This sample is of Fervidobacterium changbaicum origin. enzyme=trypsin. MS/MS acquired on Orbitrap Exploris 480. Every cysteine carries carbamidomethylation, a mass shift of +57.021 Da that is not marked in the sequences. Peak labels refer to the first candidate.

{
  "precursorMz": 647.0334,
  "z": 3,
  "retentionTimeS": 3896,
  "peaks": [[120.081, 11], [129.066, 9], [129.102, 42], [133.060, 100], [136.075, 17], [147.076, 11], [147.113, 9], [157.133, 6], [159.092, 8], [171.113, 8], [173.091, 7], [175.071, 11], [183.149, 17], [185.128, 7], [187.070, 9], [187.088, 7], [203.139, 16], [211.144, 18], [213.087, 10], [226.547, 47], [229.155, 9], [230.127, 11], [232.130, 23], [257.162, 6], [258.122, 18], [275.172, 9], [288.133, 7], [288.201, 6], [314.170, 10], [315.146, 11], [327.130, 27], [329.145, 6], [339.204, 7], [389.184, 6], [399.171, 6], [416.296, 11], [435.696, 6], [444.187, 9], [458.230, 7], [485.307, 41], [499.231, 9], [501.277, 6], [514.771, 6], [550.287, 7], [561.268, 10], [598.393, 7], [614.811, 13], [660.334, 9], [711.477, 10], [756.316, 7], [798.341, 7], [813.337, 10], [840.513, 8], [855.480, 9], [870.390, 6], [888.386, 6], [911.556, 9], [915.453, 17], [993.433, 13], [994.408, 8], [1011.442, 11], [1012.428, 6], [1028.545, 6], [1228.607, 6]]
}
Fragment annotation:
y1+	147.113
y2+	275.172
y4+	485.307
y5+	598.393
y6+	711.477
y7+	840.513
y8+	911.556
y15++	855.480
b8+	915.453
b8++	458.230
b9+	1028.545
b9++	514.771
b10++	550.287
b11+	1228.607
b11++	614.811
y1-H2O+	129.102
y2-H2O+	257.162
int(LAE)	314.170
int(PLQ)	339.204
Best candidate: TKEEREAALAELLPLQK
Posterior probability: 0.99
Theoretical neutral mass: 1938.0786 Da
Precursor mass error: -0.1 ppm
Share of listed intensity explained: 28%
Backbone bonds with an ion: 9 of 16
Protein match: Pyruvate, phosphate dikinase (CBS1_01605, A0ABX5QQD2)
Taxon: Fervidobacterium changbaicum
Order not fixed by the main ion series: T1-K2, E3-A8, P14-L15